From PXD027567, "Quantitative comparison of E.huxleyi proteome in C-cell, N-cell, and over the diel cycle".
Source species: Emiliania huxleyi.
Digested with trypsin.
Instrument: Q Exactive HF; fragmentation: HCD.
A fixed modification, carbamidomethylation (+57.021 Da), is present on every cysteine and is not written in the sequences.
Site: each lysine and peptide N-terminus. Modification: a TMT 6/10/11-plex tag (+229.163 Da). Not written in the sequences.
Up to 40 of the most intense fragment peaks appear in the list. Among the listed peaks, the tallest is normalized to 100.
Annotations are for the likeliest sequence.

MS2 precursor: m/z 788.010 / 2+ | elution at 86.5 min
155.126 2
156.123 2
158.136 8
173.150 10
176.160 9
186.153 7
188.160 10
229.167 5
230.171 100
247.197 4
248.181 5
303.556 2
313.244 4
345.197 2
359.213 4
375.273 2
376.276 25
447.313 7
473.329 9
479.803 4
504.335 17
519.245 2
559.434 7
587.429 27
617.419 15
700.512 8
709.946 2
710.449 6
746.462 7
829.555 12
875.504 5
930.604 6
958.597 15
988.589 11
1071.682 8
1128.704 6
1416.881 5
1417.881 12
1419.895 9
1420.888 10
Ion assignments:
  376.276 y(1)
  447.313 y(2)
  504.335 y(3)
  617.419 y(4)
  746.462 y(5)
  875.504 y(6)
  988.589 y(7)
  587.429 b(1)
  700.512 b(2)
  829.555 b(3)
  958.597 b(4)
  479.803 b(4)++
  1071.682 b(5)
  1128.704 b(6)
  559.434 a(1)
  930.604 a(4)
  230.171 intact tag
Sequence: KLEELGAK (0.99)
PTMs: only the fixed ones | Calculated mass: 1574.0012 Da | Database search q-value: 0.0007 | Precursor neutral mass: 1574.005 Da